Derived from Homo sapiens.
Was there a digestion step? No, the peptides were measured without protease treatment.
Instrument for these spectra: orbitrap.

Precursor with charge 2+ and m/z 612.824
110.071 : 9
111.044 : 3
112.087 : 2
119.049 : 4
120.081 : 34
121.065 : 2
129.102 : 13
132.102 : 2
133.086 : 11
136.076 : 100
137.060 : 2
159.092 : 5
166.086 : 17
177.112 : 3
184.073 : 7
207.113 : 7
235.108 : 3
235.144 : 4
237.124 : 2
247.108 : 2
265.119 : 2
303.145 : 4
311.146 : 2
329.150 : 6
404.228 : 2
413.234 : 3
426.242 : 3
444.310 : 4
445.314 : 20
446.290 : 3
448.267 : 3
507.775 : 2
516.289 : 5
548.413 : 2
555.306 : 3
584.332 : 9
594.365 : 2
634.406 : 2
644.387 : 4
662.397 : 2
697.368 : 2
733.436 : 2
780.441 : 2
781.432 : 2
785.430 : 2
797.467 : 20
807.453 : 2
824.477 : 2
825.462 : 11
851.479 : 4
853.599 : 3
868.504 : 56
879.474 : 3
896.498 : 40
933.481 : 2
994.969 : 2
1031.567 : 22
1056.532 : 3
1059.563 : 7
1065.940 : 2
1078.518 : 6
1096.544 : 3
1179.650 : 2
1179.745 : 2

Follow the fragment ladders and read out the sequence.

Precursor record: m/z 612.824 | charge 2+ | neutral mass 1223.633 Da.

y ladder from the C-terminus, baseline water + proton = 19.018:
y1 166.086: +147.068 = F
y2 329.150: +163.064 = Y
y ion 933.481: +604.331 = a stretch of undetermined residues
y ion 1096.544: +163.063 = Y
End of the y ladder to MH+: 128.10 = K

b ladder (N-terminus first), start = proton (1.007):
b ion 448.267: +447.260 = a stretch of undetermined residues
b ion 662.397: +214.130 = tentatively L/I + T, order unknown
b ion 825.462: +163.065 = Y
b ion 896.498: +71.036 = A
b ion 1059.563: +163.065 = Y
From the final b ion to the full peptide (MH+, water subtracted): 147.07 = F

The complement of y 933.481 lies 156.10 from b 448.267: R

Together the steps give KYR{214.130}YAYF, with each open stretch written as its mass.

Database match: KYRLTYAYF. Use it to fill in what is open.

Gap 214.130 -> LT (214.132)
Its calculated mass is 1223.634 Da, and the precursor gives 1223.633.

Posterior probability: 99%
Peak annotations:
m/z 112.087: Imm-R-NH3
m/z 120.081: Imm-F
m/z 136.076: Imm-Y
m/z 166.086: y1
m/z 207.113: internal-YA-CO
m/z 235.108: internal-YA
m/z 237.124: internal-TY-CO
m/z 247.108: internal-TY-H2O
m/z 265.119: internal-TY
m/z 329.150: y2
m/z 404.228: b6-H2O^2
m/z 413.234: b6^2
m/z 448.267: b3
m/z 634.406: a5
m/z 644.387: b5-H2O
m/z 662.397: b5
m/z 797.467: a6
m/z 807.453: b6-H2O
m/z 825.462: b6
m/z 868.504: a7
m/z 879.474: b7-NH3
m/z 896.498: b7
m/z 933.481: y7
m/z 1031.567: a8
m/z 1059.563: b8
m/z 1096.544: y8